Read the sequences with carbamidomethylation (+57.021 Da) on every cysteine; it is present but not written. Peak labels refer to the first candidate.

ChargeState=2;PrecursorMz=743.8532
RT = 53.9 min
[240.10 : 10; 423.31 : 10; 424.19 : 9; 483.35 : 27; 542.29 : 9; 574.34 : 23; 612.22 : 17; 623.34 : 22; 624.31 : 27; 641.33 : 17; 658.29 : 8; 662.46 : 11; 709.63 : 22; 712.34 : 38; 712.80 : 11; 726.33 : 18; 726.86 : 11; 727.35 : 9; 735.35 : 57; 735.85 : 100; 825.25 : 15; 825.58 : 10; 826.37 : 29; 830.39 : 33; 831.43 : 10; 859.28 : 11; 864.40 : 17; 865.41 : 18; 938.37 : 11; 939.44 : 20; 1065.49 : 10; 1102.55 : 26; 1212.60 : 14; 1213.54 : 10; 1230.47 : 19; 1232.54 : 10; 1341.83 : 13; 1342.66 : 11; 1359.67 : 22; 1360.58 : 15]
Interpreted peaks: nothing assigned
Leading candidate: unidentified
Measured neutral mass: 1485.692 Da

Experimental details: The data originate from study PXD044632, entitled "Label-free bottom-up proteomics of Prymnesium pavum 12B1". The sample comes from Prymnesium parvum. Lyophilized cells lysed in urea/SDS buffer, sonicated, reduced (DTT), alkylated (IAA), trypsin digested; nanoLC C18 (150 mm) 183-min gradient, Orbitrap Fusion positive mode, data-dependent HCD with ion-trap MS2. Recorded for this sample: strain: 12B1; material: lyophilized cell pellet; extract: tryptic peptides (urea/SDS lysate). Protease used: trypsin. Precursors were fragmented using CID; instrument: Orbitrap Fusion. The fragment scans are low resolution (about ±0.5 m/z).